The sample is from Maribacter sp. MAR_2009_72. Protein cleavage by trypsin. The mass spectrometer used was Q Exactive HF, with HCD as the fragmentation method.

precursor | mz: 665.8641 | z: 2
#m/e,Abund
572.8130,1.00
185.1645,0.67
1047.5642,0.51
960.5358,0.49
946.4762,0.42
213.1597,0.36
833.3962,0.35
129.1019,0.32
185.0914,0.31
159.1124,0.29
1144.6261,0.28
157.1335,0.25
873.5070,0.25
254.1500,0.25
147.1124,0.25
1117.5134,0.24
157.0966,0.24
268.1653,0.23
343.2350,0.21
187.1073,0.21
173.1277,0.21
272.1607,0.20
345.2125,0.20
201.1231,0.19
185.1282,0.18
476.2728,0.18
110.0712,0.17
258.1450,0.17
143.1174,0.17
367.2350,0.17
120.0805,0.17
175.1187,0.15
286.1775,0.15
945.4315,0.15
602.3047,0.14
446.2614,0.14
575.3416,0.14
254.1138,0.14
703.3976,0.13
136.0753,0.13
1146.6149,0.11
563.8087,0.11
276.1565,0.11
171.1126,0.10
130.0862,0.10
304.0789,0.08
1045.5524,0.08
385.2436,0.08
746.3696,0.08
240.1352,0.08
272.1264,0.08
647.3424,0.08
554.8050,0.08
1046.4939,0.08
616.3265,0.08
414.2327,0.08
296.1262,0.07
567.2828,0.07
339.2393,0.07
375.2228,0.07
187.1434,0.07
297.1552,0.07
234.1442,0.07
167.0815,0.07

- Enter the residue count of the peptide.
  13 amino acid residues.

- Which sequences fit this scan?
  AITVISNADTPTK
Conf.: 0.99

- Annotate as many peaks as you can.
  129.10 (y1-H2O); 130.09 (y1-NH3); 147.11 (y1); 157.13 (a2); 185.13 (b2); 268.17 (b3-H2O); 286.18 (b3); 345.21 (y3); 367.24 (b4-H2O); 385.24 (b4); 414.23 (internal VISN); 446.26 (y4); 746.37 (y7); 833.40 (y8); 946.48 (y9); 1045.55 (y10); 1146.61 (y11)
Probable second peptide in the scan: VSPSSGLQVTVEK (2+), giving 187.11 (b2); 276.16 (y2); 375.22 (y3); 476.27 (y4); 575.34 (y5); 703.40 (y6); 873.51 (y8); 960.54 (y9); 1047.56 (y10); 1144.63 (y11)